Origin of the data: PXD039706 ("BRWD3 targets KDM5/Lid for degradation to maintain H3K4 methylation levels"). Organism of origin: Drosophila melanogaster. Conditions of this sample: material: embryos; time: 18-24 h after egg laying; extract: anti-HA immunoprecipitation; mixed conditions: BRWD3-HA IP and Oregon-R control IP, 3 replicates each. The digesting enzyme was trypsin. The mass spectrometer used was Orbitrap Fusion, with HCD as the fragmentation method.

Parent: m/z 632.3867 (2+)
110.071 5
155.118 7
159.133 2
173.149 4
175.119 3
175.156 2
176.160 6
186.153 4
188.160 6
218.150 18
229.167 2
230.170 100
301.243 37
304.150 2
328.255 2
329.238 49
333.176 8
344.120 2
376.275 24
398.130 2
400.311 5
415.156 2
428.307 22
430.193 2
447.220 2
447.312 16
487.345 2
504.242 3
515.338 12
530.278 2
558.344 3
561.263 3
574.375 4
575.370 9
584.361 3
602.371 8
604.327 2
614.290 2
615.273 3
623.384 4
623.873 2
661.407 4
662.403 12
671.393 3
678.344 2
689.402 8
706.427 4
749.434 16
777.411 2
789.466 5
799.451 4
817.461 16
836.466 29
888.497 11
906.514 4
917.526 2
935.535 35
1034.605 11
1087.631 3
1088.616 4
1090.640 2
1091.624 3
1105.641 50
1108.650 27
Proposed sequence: (tmt)-VVSSSQAK(tmt)
How sure: 0.99
Mods: a TMT 6/10/11-plex tag on the N-terminus and a TMT 6/10/11-plex tag on K8 | Chemical formula: C49[13C]8H100N12[15N]2O17 | Monoisotopic mass: 1262.7600 Da | Mass error: -0.9 ppm | Intensity explained: 68% | Precursor neutral mass: 1262.759 Da
Marked peaks:
  376.275 y1
  447.312 y2
  575.370 y3
  662.403 y4
  749.434 y5
  836.466 y6
  935.535 y7
  329.238 b1
  428.307 b2
  515.338 b3
  602.371 b4
  689.402 b5
  817.461 b6
  888.497 b7
  558.344 y3-NH3
  917.526 y7-H2O
  584.361 b4-H2O
  671.393 b5-H2O
  799.451 b6-H2O
  301.243 a1
  400.311 a2
  487.345 a3
  574.375 a4
  661.407 a5
  789.466 a6
  623.384 prec-H2O(2+)
  623.873 prec-NH3(2+)
  230.170 whole tag